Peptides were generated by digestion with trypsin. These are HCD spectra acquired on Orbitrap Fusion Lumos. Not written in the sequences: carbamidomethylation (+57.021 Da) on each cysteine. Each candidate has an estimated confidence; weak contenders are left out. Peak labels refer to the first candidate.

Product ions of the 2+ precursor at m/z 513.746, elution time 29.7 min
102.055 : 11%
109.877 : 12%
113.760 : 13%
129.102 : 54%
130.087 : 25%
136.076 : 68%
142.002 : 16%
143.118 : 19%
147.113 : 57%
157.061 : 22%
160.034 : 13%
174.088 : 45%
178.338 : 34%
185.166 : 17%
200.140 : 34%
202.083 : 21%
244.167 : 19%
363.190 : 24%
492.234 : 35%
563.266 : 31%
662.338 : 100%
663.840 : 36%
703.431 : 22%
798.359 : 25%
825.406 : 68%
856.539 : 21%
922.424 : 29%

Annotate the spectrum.
| m/z | ion |
|---|---|
| 102.055 | E immonium |
| 129.102 | y1-H2O |
| 130.087 | y1-NH3 |
| 136.076 | Y immonium |
| 147.113 | y1 |
| 174.088 | a2 |
| 202.083 | b2 |
| 363.190 | y3 |
| 492.234 | y4 |
| 662.338 | y6 |
| 825.406 | y7 |

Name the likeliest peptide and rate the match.
NSYGIETDK (confident)